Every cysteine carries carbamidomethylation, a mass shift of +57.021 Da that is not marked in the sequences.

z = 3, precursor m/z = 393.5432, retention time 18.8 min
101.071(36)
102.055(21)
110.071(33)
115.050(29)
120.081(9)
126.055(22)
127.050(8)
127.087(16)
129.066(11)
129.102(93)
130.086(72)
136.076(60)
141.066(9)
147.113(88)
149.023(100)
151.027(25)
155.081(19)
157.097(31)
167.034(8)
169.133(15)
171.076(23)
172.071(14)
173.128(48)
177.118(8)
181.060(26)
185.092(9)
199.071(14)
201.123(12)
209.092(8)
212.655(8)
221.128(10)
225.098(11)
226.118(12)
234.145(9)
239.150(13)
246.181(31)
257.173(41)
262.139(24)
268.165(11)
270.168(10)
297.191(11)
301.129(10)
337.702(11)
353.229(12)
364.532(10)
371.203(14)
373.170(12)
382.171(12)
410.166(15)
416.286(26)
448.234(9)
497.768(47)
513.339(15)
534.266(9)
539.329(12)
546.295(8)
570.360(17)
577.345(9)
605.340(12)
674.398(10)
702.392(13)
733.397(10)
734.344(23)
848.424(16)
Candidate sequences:
1) SPVRVSYQDK - 99%
Chemical formula: C51H83N15O17; Monoisotopic mass: 1177.6091 Da; Precursor mass error: -1.2 ppm; Explained intensity: 39%; Bond coverage: 6 of 9; Cleavage: one end was not made by the enzyme
Assigned peaks: 147.113: y1, 262.139: y2, 448.234: y7++, 497.768: y8++, 546.295: y9++, 364.532: y9+++, 185.092: b2, 539.329: b5, 270.168: b5++, 129.102: y1-H2O, 130.086: y1-NH3, 373.170: y3-NH3, 157.097: a2, 353.229: int PVR, 702.392: int PVRVSY, 101.071: immonium Q, 136.076: immonium Y

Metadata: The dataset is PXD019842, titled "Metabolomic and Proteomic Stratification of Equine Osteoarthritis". Origin (species): Equus caballus. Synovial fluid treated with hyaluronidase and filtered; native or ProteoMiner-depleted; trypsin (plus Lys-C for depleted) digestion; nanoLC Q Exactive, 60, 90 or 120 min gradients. Recorded for this sample: material: synovial fluid; extract: ProteoMiner depleted. Protease for the digest: trypsin. Measured on Q Exactive.